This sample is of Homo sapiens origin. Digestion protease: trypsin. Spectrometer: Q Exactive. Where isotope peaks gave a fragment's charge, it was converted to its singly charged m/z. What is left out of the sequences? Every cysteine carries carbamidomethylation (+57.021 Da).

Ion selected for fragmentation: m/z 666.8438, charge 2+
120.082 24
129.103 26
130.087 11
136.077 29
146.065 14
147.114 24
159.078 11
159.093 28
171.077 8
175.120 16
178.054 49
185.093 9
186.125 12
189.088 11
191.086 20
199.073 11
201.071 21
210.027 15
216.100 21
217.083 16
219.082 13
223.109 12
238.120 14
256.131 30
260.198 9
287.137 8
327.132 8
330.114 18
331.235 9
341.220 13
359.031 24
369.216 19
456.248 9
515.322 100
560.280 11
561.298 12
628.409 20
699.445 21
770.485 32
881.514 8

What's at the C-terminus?
K, lysine.

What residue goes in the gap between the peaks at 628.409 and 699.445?
The match is alanine (A): gap 71.036, residue mass 71.037.

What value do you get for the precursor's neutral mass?
1331.673 Da, the result of (m/z minus 1.00728) times 2.

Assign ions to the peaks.
147.114 = y1; 260.198 = y2; 331.235 = y3; 515.322 = y5; 628.409 = y6; 699.445 = y7; 770.485 = y8; 219.082 = b2; 129.103 = y1-H2O; 130.087 = y1-NH3; 341.220 = y7-H2O++; 881.514 = y9-NH3; 201.071 = b2-H2O; 330.114 = b3-H2O; 191.086 = a2; 159.078 = internal SA; 185.093 = internal PS; 189.088 = internal SE-CO; 199.073 = internal SE-H2O; 216.100 = internal SQ; 217.083 = internal SE; 238.120 = internal PSA-H2O; 256.131 = internal PSA; 287.137 = internal SQA; 369.216 = internal ALPS

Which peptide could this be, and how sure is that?
MSESQAALPSALK
Match confidence: near certain

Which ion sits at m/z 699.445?
The ion at m/z 699.445 is y7, corresponding to the last 7 residues (ALPSALK), charge 1+.